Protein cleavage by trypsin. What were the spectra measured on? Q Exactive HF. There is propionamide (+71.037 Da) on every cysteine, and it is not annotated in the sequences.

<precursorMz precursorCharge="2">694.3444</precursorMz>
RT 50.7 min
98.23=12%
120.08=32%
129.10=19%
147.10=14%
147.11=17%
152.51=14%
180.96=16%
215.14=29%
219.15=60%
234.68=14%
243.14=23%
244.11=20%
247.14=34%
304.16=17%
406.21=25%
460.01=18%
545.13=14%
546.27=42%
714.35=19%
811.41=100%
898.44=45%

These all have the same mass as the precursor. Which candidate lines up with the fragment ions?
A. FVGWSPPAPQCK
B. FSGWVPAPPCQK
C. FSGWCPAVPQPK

A.

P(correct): 99%
Peak identities:
| m/z | ion |
|---|---|
| 120.08 | immonium F |
| 129.10 | y1-H2O |
| 147.11 | y1 |
| 219.15 | a2 |
| 244.11 | int GW |
| 247.14 | b2 |
| 304.16 | b3 |
| 406.21 | y7^2 |
| 546.27 | y4 |
| 714.35 | y6 |
| 811.41 | y7 |
| 898.44 | y8 |